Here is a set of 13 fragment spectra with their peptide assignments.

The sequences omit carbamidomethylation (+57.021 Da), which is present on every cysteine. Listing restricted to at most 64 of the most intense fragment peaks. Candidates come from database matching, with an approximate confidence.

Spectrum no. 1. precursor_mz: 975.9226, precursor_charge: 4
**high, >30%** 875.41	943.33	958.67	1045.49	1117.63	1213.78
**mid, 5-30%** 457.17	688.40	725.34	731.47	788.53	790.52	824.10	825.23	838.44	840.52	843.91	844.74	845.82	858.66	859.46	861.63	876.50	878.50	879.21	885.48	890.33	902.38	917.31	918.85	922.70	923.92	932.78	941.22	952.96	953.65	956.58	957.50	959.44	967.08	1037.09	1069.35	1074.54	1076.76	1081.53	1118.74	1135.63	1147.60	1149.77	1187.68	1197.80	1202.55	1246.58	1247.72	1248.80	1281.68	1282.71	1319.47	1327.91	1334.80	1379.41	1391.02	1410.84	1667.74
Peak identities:
b4	457.17
y6	731.47
b8-H2O	902.38
b18²⁺ or y17²⁺	1069.35
y9	1074.54
y18²⁺	1117.63
b10	1147.60
y19²⁺	1197.80
b11	1246.58
b11 13C	1247.72
y21²⁺	1327.91
b14	1667.74
Likeliest peptide: IDDIYGDQNLVCTCPPM(ox)EM(ox)YYESPFVDELAQR [fairly high]
Mass error: -1.6 ppm | Order not shown by the fragments: I1-I4, Y5-L10, C12-T13, P15-S23, P24-V26, D27-R32

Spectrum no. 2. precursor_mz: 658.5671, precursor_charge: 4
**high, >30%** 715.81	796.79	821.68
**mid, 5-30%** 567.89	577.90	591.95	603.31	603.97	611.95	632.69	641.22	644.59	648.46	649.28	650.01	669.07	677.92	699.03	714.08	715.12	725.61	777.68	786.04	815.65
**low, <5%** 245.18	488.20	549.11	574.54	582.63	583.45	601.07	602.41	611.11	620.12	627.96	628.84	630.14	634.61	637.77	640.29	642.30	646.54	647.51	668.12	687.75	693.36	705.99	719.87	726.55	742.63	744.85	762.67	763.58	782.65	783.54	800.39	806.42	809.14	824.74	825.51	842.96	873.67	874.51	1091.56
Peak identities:
b2	245.18
b4	488.20
y11²⁺	603.31
y12²⁺	669.07
y18³⁺	677.92
b12²⁺	714.08
y19³⁺	715.81
y13²⁺	725.61
y20³⁺	777.68
y21³⁺	796.79
Likeliest peptide: DEGWLAEHMLIMGLTNEKTGEEK [fairly high]
Mass error: +1.4 ppm | Order not shown by the fragments: D1-E2, A6-L10, G13-K23

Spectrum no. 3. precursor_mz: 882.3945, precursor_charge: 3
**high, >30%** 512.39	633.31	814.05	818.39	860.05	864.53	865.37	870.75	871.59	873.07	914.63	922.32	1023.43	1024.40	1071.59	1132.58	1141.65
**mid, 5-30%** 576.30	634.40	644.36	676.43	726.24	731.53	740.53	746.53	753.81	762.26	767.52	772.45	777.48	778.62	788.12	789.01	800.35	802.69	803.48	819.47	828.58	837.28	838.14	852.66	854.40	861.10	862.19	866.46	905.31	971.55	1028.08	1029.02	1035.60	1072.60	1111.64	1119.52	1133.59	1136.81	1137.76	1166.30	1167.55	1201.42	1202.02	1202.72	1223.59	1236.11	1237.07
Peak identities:
y8²⁺	512.39
y4	576.30
y5	633.31
y5 13C	634.40
y11²⁺	676.43
y12²⁺	740.53
y6	762.26
b7-H2O	800.35
y13²⁺	814.05
b7	818.39
b7 13C	819.47
y14²⁺	870.75
b8 or y7-NH3	905.31
y15²⁺	914.63
y7	922.32
y8	1023.43
y8 13C	1024.40
b18²⁺	1035.60
y9-NH3	1119.52
y19²⁺	1141.65
y10	1223.59
b21²⁺	1236.11
Likeliest peptide: DFTPEDLSNFQQSITCEGCLQR [high]
Mass error: +3.1 ppm | Order not shown by the fragments: D1-T3, P4-L7, S13-I14, C19-Q21

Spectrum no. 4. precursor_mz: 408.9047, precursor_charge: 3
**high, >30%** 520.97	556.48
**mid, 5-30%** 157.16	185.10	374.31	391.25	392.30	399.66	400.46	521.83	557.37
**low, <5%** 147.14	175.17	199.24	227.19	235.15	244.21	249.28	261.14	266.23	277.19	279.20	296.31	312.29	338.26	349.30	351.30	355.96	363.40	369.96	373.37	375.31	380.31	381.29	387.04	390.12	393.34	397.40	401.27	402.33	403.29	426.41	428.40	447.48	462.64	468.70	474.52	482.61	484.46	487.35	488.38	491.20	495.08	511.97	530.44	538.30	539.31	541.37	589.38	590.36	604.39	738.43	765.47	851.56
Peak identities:
a2	157.16
b2	185.10
y3	374.31
y3 13C	375.31
y7²⁺	447.48
y8²⁺	520.97
y9²⁺	556.48
b6	738.43
Likeliest peptide: LAFKDYLLNK [high]
Mass error: +0.7 ppm | Order not shown by the fragments: K4-Y6, L8-K10

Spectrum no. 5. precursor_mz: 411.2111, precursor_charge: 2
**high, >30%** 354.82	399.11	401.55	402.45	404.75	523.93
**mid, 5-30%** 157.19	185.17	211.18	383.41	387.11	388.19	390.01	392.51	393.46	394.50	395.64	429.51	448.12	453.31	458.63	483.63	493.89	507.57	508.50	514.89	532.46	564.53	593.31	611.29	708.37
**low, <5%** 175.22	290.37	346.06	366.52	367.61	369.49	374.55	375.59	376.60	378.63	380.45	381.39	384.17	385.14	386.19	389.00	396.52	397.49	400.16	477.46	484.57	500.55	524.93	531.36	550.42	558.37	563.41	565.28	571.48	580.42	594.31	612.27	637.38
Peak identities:
y1-H2O	157.19
y1	175.22
b2	211.18
y6²⁺	354.82
y3	453.31
y5-H2O	593.31
y5	611.29
y5 13C	612.27
y6	708.37
Likeliest peptide: IPSAYDR [high]
Mass error: -0.3 ppm | Order not shown by the fragments: S3-A4, Y5-D6

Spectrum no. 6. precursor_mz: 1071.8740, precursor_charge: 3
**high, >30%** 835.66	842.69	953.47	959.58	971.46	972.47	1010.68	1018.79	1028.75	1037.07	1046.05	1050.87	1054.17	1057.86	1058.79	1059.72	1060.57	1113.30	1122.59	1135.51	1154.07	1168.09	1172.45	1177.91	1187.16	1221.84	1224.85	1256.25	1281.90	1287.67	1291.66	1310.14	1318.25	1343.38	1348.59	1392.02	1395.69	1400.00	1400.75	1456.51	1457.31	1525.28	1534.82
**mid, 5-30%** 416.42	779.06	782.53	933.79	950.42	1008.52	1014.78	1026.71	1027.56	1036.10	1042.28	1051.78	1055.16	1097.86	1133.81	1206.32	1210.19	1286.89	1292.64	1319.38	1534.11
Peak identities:
y4	416.42
b14²⁺	779.06
b15²⁺	835.66
y8	842.69
y9	971.46
y10	1058.79
y10 13C	1059.72
y24²⁺	1281.90
b23²⁺ or y12	1286.89
b24²⁺	1343.38
b25²⁺	1400.00
b26²⁺	1456.51
b28²⁺	1534.11
Likeliest peptide: RAYNM(ox)QEYSAVGAVIEEDLSEAELIIGVK [fairly high]
Mass error: +2.8 ppm | Order not shown by the fragments: R1-M5, Q6-V14, E16-L19, A22-L24, G27-V28

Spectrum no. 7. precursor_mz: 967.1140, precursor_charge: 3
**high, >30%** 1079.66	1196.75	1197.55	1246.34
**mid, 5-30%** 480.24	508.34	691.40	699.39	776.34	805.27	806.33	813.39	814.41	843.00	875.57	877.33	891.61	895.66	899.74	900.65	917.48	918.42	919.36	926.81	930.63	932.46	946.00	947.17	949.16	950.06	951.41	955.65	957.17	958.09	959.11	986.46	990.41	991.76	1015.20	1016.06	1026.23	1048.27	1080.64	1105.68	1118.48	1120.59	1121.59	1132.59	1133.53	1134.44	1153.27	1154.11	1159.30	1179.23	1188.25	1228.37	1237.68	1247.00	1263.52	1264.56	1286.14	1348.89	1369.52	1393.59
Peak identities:
b5	508.34
y7	691.40
y8	805.27
b17²⁺	891.61
y9	918.42
b18-H2O²⁺	947.17
b9	986.46
b19²⁺	991.76
y20²⁺	1015.20
b20²⁺	1048.27
y21²⁺	1079.66
y11	1118.48
y22²⁺	1153.27
y23²⁺	1196.75
y24²⁺	1246.34
Likeliest peptide: GFGFVSFEDPEAAEKAVEALNGNDNSGK [high]
Mass error: -3.7 ppm | Order not shown by the fragments: G1-F4, P10-V17, E18-A19, G22-K28

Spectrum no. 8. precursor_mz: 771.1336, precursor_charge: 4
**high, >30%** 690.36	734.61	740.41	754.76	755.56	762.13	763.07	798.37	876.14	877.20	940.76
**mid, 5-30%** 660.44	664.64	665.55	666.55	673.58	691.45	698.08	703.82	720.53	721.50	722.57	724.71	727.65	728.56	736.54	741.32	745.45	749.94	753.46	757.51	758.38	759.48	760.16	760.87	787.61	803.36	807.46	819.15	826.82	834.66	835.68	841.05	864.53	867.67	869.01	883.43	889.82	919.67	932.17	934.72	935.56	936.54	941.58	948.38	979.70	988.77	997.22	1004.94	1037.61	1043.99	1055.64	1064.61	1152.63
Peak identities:
b6	690.36
b6 13C	691.45
y19³⁺	740.41
y13²⁺	754.76
b14²⁺	787.61
y21³⁺	798.37
y14²⁺	819.15
b8	864.53
b15²⁺	869.01
y15²⁺	876.14
b16²⁺	919.67
y16²⁺	940.76
y17²⁺	997.22
Likeliest peptide: IGPFFQSSPQLENQYTGDAVLQSYVHR [fairly high]
Mass error: +2.0 ppm | Order not shown by the fragments: I1-Q6, P9-Q10, G17-R27

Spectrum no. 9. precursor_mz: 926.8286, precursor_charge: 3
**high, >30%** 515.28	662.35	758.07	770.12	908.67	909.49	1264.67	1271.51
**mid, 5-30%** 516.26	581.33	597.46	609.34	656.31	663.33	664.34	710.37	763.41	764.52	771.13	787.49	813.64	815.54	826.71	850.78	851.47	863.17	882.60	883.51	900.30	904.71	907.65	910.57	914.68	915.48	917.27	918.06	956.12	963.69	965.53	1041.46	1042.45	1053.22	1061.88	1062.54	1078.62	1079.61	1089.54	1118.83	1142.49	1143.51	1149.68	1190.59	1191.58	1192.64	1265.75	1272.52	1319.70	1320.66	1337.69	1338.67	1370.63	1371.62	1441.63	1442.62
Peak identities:
a5	515.28
b6	656.31
y15²⁺	758.07
y16²⁺	815.54
y17²⁺	850.78
y18²⁺	907.65
b9	965.53
y21²⁺	1062.54
b10	1078.62
b10 13C	1079.61
y11-H2O	1089.54
y22²⁺	1118.83
b11	1149.68
b12	1264.67
b12 13C	1265.75
Likeliest peptide: IQETALPVLLADPPVNMIAQSQSGTGK [fairly high]
Mass error: +0.2 ppm | Order not shown by the fragments: I1-A5, P7-L9, P13-K27

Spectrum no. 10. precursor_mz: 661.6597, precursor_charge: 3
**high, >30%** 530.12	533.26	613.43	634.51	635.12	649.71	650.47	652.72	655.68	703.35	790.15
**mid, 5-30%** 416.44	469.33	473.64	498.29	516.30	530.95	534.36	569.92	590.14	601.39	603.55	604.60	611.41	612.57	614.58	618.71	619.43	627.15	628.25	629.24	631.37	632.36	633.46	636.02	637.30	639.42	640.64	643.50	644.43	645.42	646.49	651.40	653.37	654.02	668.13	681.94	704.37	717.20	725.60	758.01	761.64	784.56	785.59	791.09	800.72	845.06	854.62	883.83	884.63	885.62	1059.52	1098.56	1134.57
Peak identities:
b4-H2O or y4-NH3	516.30
y9²⁺	530.12
y4	533.26
prec-H2O³⁺	655.68
y11²⁺	668.13
y6	703.35
y6 13C	704.37
y12²⁺	725.60
y13²⁺	790.15
y9	1059.52
Likeliest peptide: EFKEDQFLDKGLPM(ox)NR [high]
Mass error: +0.3 ppm | Order not shown by the fragments: E1-K3, Q6-F7, L8-K10, G11-L12, P13-R16

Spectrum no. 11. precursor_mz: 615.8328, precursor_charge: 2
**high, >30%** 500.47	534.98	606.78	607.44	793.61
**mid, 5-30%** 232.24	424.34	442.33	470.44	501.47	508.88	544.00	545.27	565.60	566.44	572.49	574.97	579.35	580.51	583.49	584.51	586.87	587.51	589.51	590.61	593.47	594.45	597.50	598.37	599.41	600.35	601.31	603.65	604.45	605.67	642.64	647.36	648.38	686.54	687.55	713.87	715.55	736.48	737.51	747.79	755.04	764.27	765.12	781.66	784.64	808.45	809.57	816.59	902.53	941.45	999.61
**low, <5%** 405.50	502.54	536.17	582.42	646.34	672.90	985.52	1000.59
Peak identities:
b3	232.24
y9²⁺	500.47
y10-H2O²⁺	534.98
y10²⁺	544.00
b6	545.27
y5	587.51
prec-H2O²⁺	606.78
y6	686.54
y8	902.53
b10	985.52
y9	999.61
y9 13C	1000.59
Likeliest peptide: SGSPSEVEIVVK [high]
Mass error: +0.6 ppm | Order not shown by the fragments: S1-G2, S5-E6, E8-V10, V11-K12

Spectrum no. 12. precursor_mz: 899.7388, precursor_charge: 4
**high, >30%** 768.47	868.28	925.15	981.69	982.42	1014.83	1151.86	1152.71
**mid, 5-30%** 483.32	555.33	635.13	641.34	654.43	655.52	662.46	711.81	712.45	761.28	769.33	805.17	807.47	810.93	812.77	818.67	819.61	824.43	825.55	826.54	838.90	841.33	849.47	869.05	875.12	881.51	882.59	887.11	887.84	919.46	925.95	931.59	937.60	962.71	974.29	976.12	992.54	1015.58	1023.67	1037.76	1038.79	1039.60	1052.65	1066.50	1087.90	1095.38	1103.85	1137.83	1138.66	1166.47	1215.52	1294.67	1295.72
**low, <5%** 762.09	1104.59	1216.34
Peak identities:
y4	483.32
b5	555.33
b6	654.43
b6 13C	655.52
y13²⁺	662.46
y22³⁺	768.47
b8-NH3	807.47
y16²⁺	818.67
b8	824.43
b8 13C	825.55
y17²⁺	868.28
b16²⁺	875.12
b17²⁺	931.59
b9	937.60
y19²⁺	974.29
y29³⁺	1014.83
y20²⁺	1038.79
y30³⁺	1052.65
b20²⁺	1087.90
y22²⁺	1151.86
b12	1294.67
b12 13C	1295.72
Likeliest peptide: AIEQLVGLLNDQPEEVLVNVVGGLGELAKDPPNR [high]
Mass error: +0.1 ppm | Order not shown by the fragments: A1-Q4, G7-L8, N10-Q12, P13-E14, N19-V20, G22-D30, P31-R34

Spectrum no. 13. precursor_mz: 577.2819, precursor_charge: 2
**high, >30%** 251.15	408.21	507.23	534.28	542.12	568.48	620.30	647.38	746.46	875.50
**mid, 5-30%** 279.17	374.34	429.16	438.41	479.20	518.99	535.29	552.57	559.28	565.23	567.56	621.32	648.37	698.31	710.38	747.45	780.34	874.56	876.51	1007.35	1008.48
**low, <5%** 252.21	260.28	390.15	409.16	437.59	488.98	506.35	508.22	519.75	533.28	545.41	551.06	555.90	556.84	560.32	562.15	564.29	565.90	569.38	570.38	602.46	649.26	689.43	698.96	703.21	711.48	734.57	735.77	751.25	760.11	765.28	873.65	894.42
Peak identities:
a2	251.15
y2	260.28
b2	279.17
y3	374.34
b3-H2O	390.15
b3	408.21
b3 13C	409.16
y7²⁺	438.41
a4	479.20
b4	507.23
b4 13C	508.22
y4	534.28
y4 13C	535.29
prec-H2O²⁺	568.48
b5	620.30
b5 13C	621.32
y5	647.38
y5 13C	648.37
y6	746.46
y6 13C	747.45
b6	780.34
y7	875.50
y7 13C	876.51
b7	894.42
b8	1007.35
b8 13C	1008.48
Likeliest peptide: DYEVLCNIK [high]
Mass error: +0.6 ppm | Order not shown by the fragments: D1-Y2

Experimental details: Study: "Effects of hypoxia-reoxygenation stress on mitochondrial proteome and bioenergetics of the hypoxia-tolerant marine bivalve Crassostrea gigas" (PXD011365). The biological source of the sample is Magallana gigas. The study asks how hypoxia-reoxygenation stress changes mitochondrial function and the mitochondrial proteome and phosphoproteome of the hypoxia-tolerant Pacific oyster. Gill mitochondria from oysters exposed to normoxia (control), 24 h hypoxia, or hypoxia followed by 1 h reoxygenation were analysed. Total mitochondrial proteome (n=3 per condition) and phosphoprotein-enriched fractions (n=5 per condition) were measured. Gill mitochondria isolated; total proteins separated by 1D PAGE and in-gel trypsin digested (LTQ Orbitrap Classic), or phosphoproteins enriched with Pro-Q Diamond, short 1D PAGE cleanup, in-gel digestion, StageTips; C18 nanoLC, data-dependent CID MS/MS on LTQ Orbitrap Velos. The sample was digested using trypsin. Fragment m/z values are accurate only to about 0.5.